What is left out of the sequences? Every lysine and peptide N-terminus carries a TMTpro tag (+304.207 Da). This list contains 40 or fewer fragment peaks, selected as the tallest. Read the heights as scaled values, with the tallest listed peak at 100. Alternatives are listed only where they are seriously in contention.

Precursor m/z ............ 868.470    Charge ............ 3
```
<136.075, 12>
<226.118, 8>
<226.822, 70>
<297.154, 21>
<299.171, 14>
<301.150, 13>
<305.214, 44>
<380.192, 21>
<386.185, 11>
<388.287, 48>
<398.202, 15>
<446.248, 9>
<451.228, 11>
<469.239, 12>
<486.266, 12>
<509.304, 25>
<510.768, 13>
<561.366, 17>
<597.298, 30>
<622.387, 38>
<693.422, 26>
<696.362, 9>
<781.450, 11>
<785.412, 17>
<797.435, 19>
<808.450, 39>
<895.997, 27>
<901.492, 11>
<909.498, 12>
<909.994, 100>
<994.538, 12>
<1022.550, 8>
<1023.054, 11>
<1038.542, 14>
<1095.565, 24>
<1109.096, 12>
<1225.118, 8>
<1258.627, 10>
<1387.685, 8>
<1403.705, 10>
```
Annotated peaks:
imm(Y) 136.075
internal PAG 226.118
internal PAGA 297.154
y3-H2O 299.171
internal TAQ 301.150
cleaved tag 305.214
internal PAGAT 398.202
internal PAGATA 469.239
b2 509.304
internal QK 561.366
b3 622.387
b4 693.422
internal GYQK 781.450
y9 785.412
b5 808.450
b6 909.498
b11²⁺ 909.994
b14²⁺ 1022.550
b14²⁺ isotope 1023.054
b7 1038.542
b8 1095.565
b9 1258.627
Ranked matches:
- GFIADTEGYQKPAGATAQVA [firm]
PTMs: only the fixed ones | Calculated mass: 2602.3888 Da | Explained intensity: 59% | Cleavages seen: 10 of 19 | Cleavage: one end was not made by the enzyme | Residues the ladder does not order: G1-F2, Q10-K11, P12-G14, A15-A20

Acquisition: The protease used was trypsin. Spectrometer: Orbitrap Fusion Lumos.